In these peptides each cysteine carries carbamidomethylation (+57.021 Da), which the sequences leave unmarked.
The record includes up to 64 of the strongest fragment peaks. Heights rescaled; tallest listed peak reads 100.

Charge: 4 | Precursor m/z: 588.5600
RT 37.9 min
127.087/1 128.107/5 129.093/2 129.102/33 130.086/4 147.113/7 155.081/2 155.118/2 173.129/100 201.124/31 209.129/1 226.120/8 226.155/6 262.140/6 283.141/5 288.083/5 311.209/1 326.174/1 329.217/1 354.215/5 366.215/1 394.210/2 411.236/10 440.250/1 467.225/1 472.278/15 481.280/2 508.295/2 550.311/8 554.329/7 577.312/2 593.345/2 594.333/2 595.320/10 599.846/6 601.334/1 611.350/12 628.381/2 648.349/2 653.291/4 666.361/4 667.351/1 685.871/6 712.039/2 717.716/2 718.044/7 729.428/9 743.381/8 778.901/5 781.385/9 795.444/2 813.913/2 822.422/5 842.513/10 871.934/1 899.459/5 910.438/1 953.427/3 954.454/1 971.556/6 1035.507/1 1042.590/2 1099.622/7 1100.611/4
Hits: {"TVKPQGPSADGDVGAELTRPLDK": "secure, 99%"}
Theoretical neutral mass: 2350.2129 Da
Mass error: -0.8 ppm
Intensity explained: 83%
From protein: ATP-dependent RNA helicase SUPV3L1, mitochondrial (SUPV3L1, Q8IYB8)
Species: Homo sapiens
Residues the ladder does not order: T1-V2, P4-Q5, G11-D12, P20-L21
Fragment matches: 147.113 (y1+), 262.140 (y2+), 472.278 (y4+), 628.381 (y5+), 729.428 (y6+), 842.513 (y7+), 971.556 (y8+), 1042.590 (y9+), 1099.622 (y10+), 550.311 (y10++), 599.846 (y11++), 685.871 (y13++), 743.381 (y14++), 778.901 (y15++), 822.422 (y16++), 899.459 (y18++), 717.716 (y21+++), 201.124 (b2+), 329.217 (b3+), 554.329 (b5+), 611.350 (b6+), 795.444 (b8+), 129.102 (y1-H2O+), 130.086 (y1-NH3+), 648.349 (y12-H2O++), 813.913 (y16-NH3++), 311.209 (b3-H2O+), 593.345 (b6-H2O+), 594.333 (b6-NH3+), 173.129 (a2+), 127.087 (int GP-CO), 155.081 (int GP), 226.120 (int PQ), 226.155 (int KP), 283.141 (int PQG), 288.083 (int DGD), 326.174 (int PLD), 354.215 (int KPQ), 411.236 (int KPQG), 467.225 (int PQGPS)

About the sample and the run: Sampled organism(s): Homo sapiens. The fragments were produced by HCD.